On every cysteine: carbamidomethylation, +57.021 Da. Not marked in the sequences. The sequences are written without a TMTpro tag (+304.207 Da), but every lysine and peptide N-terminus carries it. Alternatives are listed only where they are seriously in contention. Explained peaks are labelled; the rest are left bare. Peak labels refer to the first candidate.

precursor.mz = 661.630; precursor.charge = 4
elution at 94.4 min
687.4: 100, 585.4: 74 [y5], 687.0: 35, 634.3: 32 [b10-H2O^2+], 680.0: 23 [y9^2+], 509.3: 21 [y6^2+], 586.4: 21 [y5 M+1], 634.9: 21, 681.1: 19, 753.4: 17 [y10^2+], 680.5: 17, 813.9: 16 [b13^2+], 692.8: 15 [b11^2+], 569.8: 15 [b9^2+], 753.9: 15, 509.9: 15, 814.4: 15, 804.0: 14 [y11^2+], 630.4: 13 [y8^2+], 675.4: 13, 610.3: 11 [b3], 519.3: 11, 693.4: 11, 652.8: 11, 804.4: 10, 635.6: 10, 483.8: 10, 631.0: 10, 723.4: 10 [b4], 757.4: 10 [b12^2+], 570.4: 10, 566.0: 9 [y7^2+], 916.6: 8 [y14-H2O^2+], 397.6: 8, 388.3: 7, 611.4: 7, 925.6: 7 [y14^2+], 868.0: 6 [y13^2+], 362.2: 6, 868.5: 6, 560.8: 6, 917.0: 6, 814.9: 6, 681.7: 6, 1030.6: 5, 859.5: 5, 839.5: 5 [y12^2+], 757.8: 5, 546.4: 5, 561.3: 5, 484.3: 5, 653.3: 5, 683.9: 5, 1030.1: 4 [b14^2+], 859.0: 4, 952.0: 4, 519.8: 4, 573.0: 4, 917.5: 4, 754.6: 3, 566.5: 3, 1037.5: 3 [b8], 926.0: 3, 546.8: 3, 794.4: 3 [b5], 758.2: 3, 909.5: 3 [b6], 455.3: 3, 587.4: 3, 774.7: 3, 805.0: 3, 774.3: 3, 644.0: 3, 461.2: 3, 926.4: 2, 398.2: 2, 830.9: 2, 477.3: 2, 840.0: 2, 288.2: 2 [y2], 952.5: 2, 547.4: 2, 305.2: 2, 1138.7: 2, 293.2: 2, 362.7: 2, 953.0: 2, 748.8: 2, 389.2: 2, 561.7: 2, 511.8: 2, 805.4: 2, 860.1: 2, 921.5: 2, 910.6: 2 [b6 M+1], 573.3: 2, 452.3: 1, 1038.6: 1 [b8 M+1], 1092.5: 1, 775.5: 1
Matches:
1) FSALADGATFVELKPAELR: near certain
Mods: only the fixed ones
Formula: C109[13C]14H197N25[15N]4O34
Calculated monoisotopic mass: 2642.4929 Da
Share of listed intensity explained: 40%
Backbone bonds with an ion: 13 of 18
Source protein: Aminopeptidase N (KY5_1979c, A0A291Q691)
Protein's organism: Streptomyces formicae
Observed mass: 2642.491 Da

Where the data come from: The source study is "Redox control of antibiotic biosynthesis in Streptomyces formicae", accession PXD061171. Organism of origin: Streptomyces formicae. Sample conditions: material: whole-cell biomass; medium: SFM agar; time: 5 days growth. Enzyme: trypsin. Acquired on Orbitrap Eclipse with CID. MS2 resolution: low (0.5 m/z tolerance).